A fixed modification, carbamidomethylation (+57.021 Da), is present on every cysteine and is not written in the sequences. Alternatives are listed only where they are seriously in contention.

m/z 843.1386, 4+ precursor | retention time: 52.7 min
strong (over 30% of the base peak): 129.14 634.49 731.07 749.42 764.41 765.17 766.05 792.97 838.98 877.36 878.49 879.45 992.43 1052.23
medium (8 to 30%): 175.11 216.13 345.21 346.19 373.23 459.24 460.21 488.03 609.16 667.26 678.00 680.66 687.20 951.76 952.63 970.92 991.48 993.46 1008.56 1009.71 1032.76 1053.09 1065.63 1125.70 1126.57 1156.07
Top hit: SDDGSFHIRDSHLFNTGTDFKDGASSDSVVR (confidence 90%)
Backbone bonds with an ion: 12 of 30
Protein: Bridge-like lipid transfer protein family member 3B (Bltp3b, A2RSJ4)
Location: 1350-1380
Protein's organism: Mus musculus
Observed mass: 3368.525 Da
Residues the ladder does not order: S1-F6, H7-H12, N15-D19, G23-A24, S25-D27
Fragment ions: y1 (175.11); y3 (373.23); y4 (460.21); b6 (609.16); y12(2+) (634.49); b12(2+) (678.00); y7 (749.42); prec-H2O(4+) (838.98); y9 (877.36); y17(2+) (878.49); y18(2+) (951.76); b27(3+) (970.92); y10 (992.43); y10+i (993.46); y19(2+) (1008.56); b19(2+) (1052.23); b20(2+) (1125.70)

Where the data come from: The material is from Mus musculus. The study maps proteins that bind the glutamate receptor delta-1 (GluD1) at developing synapses, to explain how it organises inhibitory synapses. GluD1 was immunoprecipitated from synaptic membrane fractions of postnatal day 15 mouse brains in three independent replicates, each compared with a control pull-down using total rabbit IgG. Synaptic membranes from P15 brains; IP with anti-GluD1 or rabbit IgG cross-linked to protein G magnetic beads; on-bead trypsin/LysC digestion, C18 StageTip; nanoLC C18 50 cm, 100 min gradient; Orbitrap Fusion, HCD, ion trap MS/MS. Sample conditions: strain: Swiss; material: brain synaptic membrane fraction; time: postnatal day 15; extract: immunoprecipitation, on-bead tryptic digest. The enzyme used for digestion was trypsin. Tandem mass spectra were obtained on Orbitrap Fusion Lumos by means of HCD fragmentation. Expect fragment mass errors of up to 0.5 m/z.